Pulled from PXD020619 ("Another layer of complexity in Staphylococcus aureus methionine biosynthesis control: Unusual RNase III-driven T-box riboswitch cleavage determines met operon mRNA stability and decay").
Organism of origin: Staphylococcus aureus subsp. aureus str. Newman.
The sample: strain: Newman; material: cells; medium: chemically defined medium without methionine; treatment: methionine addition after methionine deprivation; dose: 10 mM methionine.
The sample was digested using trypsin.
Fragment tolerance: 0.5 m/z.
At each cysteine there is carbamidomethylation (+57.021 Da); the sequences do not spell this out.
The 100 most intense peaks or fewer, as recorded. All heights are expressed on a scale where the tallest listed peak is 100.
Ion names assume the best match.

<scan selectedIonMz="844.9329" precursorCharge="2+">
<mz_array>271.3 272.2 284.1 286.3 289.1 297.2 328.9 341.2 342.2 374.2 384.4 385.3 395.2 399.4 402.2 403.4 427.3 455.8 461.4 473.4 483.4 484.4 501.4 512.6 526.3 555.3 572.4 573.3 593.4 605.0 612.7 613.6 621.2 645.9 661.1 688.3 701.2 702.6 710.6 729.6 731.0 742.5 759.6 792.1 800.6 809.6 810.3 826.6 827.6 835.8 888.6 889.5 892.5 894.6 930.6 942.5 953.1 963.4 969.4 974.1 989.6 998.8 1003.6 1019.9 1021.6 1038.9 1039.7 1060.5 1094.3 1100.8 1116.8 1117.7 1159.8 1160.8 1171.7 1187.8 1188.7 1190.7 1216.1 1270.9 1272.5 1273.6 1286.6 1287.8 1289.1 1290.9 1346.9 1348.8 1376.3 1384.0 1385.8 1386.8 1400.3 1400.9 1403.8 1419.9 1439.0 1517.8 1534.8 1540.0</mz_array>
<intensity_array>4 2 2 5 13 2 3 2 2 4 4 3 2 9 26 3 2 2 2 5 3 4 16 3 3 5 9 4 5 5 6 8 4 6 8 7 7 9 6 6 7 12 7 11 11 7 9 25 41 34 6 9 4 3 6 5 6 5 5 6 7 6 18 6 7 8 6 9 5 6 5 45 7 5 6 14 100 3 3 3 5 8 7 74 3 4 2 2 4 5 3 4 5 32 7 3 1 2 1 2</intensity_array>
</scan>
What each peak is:
286.3	y2
399.4	y3
512.6	y4
613.6	y5
742.5	y6
889.5	y7
1003.6	y8
1117.7	y9
1188.7	y10
1287.8	y11
1400.9	y12
289.1	b2
402.2	b3
501.4	b4
572.4	b5
800.6	b7
1403.8	b12
1534.8	b13
1171.7	y10-NH3
271.3	b2-H2O
384.4	b3-H2O
483.4	b4-H2O
484.4	b4-NH3
555.3	b5-NH3
930.6	b8-NH3
1273.6	b11-NH3
1385.8	b12-H2O
1386.8	b12-NH3
1517.8	b13-NH3
374.2	a3
473.4	a4
835.8	precursor-H2O 2+
403.4	b3 M+1
573.3	b5 M+1
Possible sequences:
- CQIVANNFETIIMK[Label:13C(6)15N(2)] (very strong)
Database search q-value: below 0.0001; Source protein: Uncharacterized protein (NWMN_0632, A0A0H3K7D8); Position in protein: 190-203